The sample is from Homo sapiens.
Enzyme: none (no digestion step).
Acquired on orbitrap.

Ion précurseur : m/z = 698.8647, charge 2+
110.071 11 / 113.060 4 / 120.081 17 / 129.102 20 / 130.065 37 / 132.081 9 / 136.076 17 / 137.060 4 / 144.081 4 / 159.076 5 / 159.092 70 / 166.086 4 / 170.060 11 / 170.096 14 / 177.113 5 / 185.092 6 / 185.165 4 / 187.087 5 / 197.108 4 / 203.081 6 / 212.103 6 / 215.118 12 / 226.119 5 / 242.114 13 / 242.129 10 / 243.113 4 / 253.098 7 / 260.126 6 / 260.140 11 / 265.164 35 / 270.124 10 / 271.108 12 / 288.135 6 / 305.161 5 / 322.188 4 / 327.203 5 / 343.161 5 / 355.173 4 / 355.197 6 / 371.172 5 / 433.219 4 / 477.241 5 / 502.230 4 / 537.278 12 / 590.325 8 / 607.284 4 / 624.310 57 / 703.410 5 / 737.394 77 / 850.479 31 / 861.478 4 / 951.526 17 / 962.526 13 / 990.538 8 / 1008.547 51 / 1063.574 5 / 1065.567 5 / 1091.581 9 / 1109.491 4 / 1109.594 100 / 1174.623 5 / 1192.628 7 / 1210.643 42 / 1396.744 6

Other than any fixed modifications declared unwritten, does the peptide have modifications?
No.

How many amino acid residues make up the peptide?
Its length is 12 residues.

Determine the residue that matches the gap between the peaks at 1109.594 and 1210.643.
The observed gap, 101.049, agrees with the residue mass of threonine (T), 101.048.

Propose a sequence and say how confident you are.
WTTGTIISSQRF
Probability correct: 99%

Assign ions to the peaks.
120.08,immonium F
159.08,int TG
159.09,immonium W
166.09,y1
242.11,int TTG-H2O
260.13,int TTG
260.14,a2
270.12,b2-H2O
288.14,b2
305.16,y2-NH3
322.19,y2
371.17,b3-H2O
433.22,y3-NH3
537.28,y4
607.28,y5-NH3
624.31,y5
737.39,y6
850.48,y7
951.53,y8
990.54,y9-H2O
1008.55,y9
1091.58,y10-H2O
1109.59,y10
1192.63,y11-H2O
1210.64,y11

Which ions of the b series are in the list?
b2.

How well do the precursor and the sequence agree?
Calc. m/z 698.8646, error +0.1 ppm.

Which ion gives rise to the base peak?
Ion: y10. m/z: 1109.594. Corresponds to the last 10 residues (TGTIISSQRF), charge 1+.

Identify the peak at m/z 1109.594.
m/z: 1109.594 | Ion: y10 | Description: the last 10 residues (TGTIISSQRF), charge 1+